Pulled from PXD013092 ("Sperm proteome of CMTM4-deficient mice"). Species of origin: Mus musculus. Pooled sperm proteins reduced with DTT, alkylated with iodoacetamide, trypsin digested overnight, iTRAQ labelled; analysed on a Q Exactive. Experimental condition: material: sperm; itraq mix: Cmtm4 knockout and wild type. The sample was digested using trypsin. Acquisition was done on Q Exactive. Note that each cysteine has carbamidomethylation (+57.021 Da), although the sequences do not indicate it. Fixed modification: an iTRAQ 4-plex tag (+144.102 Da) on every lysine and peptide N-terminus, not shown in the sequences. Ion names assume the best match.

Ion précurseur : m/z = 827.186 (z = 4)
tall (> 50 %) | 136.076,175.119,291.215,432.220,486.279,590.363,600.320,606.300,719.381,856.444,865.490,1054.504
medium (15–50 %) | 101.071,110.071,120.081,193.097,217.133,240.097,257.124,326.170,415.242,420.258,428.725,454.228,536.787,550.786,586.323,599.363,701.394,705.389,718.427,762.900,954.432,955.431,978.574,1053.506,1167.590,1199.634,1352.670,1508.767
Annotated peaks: {"291.215": "y1 +K", "420.258": "y2 +E", "590.363": "y4 +GL", "718.427": "y5 +Q", "865.490": "y6 +F", "978.574": "y7 +L", "606.300": "b4", "719.381": "b5 +I", "856.444": "b6 +H", "428.725": "b6^2+", "550.786": "b8^2+ +PF", "1199.634": "b9 +V", "600.320": "b9^2+", "705.389": "b11^2+ +PL", "762.900": "b12^2+ +D", "701.394": "y5-17", "257.124": "int. QQ", "326.170": "int. PLD", "454.228": "int. PLDQ", "101.071": "immonium Q", "110.071": "immonium H", "120.081": "immonium F", "136.076": "immonium Y"}
Suggested sequence: EFANIHPFVPLDQAQGYQQLFQGLEK
Estimated confidence: very high, 99%
Chemical formula: C148[13C]6H229N37[15N]2O42
Share of listed intensity explained: 64%
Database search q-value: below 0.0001
Protein: Glycine dehydrogenase (decarboxylating), mitochondrial (Gldc, Q91W43)
Neutral mass: 3304.715 Da
Stretches of unproven order: E1-N4, P7-F8, P10-L11, Q13-Q19, G23-L24